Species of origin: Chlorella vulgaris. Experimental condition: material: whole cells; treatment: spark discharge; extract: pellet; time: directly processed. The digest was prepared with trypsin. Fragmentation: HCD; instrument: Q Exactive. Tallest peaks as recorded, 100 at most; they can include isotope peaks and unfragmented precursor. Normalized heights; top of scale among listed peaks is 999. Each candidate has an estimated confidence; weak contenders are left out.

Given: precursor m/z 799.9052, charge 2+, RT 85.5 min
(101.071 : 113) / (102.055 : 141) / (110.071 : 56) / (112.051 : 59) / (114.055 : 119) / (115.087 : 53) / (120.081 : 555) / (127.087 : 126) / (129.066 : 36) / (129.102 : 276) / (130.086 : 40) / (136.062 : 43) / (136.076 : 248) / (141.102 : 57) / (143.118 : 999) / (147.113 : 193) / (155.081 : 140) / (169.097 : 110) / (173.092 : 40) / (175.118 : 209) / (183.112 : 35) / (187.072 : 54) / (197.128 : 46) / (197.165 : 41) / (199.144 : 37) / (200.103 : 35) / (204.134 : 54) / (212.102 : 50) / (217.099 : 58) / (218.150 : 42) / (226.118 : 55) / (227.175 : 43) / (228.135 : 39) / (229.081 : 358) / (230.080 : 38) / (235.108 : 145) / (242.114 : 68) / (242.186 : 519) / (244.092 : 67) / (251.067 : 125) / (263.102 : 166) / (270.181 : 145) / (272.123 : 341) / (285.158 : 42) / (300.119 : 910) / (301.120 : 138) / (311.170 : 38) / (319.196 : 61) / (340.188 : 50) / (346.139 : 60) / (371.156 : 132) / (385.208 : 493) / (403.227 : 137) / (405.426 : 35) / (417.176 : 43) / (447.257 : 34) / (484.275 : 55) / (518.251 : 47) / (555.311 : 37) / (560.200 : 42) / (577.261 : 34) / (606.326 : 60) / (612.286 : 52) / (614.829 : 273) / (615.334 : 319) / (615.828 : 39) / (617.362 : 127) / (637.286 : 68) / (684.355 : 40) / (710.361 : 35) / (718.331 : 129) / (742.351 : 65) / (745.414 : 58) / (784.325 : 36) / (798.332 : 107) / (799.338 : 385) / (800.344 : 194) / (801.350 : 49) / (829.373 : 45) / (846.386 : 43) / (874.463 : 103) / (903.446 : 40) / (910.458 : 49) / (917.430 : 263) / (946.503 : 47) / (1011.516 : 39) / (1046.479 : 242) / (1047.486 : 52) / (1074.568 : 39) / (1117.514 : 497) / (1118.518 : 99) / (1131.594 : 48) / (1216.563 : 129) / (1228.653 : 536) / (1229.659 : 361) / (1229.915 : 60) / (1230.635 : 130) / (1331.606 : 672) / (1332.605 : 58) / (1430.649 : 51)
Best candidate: [+42.0106]-ADAAPGSLEQGLQTAK
Certainty: very high, 99%
Other contenders: nothing close
Molecular formula: C67H111N19O26
Error: +0.7 ppm
Matched intensity: 34%
Backbone bonds with an ion: 13 of 15
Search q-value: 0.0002
Protein match: spermidine synthase (D9Q98_002342, A0A9D4Z064)
Residues: 2-17
Species: Chlorella vulgaris
Observed mass: 1597.796 Da
Residues the ladder does not order: S7-L8, G11-L12
Peak labels: 300.119 = b3; 1228.653 = y12; 1229.659 = y12 isotope; 229.081 = b2; 272.123 = a3; 615.334 = y12++ isotope; 129.102 = y1-H2O; 614.829 = y12++; 147.113 = y1; 102.055 = Imm-E; 301.120 = b3 isotope; 371.156 = b4; 617.362 = y6; 114.055 = b1; 101.071 = Imm-Q; 874.463 = y8; 242.114 = PGS internal; 319.196 = y3; 745.414 = y7; 226.118 = APG internal; 1131.594 = y11; 218.150 = y2; 130.086 = y1-NH3; 1074.568 = y10; 447.257 = y4